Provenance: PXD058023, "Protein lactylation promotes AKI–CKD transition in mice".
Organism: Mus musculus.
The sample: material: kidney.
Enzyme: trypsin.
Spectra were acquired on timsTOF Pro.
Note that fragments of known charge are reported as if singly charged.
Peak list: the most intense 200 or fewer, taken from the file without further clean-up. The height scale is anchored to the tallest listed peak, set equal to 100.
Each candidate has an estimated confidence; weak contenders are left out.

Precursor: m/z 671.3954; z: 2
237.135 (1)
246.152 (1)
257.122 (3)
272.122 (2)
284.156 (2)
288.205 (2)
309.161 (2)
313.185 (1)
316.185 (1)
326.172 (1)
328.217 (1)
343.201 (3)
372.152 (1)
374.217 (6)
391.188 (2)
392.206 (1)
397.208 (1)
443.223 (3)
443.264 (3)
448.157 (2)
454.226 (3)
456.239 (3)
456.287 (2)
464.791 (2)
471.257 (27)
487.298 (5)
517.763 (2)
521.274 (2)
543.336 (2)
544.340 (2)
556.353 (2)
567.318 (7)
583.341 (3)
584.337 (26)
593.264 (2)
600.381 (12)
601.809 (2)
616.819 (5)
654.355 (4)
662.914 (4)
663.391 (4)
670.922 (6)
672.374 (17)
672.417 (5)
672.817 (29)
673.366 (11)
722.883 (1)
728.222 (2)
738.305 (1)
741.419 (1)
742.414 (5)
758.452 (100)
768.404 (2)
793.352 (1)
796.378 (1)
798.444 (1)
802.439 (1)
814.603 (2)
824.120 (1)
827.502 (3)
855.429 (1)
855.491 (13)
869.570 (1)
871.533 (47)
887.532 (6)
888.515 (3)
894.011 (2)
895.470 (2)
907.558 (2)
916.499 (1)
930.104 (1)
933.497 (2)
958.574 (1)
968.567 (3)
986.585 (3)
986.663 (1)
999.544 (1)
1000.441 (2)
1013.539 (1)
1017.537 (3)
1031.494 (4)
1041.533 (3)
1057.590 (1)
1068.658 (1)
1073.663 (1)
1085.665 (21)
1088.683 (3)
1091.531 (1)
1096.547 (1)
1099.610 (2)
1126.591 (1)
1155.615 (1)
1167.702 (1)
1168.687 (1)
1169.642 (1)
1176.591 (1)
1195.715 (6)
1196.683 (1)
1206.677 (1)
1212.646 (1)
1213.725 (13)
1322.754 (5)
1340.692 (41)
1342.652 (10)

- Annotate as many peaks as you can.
  246.152 y2; 257.122 b3; 313.185 internal-LQA; 374.217 y3; 443.264 a4; 454.226 b4-NH3; 471.257 b4; 487.298 y4; 543.336 y9++; 567.318 b5-NH3; 584.337 b5; 600.381 y5; 654.355 b6-NH3; 741.419 y7-NH3; 742.414 b7; 758.452 y7; 827.502 a8; 855.491 b8; 871.533 y8; 968.567 b9; 1085.665 y9; 1195.715 y10-H2O; 1196.683 y10-NH3; 1213.725 y10

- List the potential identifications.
  1) GAQK[hydroxyisobutyryl]ISALLQAR (confidence 90%)

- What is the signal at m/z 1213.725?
  Peak m/z 1213.725 -> y10: the last 10 residues (QKISALLQAR), charge 1+.

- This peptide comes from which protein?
  N-fatty-acyl-amino acid synthase/hydrolase PM20D1 (Pm20d1, Q8C165), residues 198 to 209.

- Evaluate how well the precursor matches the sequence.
  The calculated m/z equals 671.3961; accordingly, the error equals -1.0 ppm.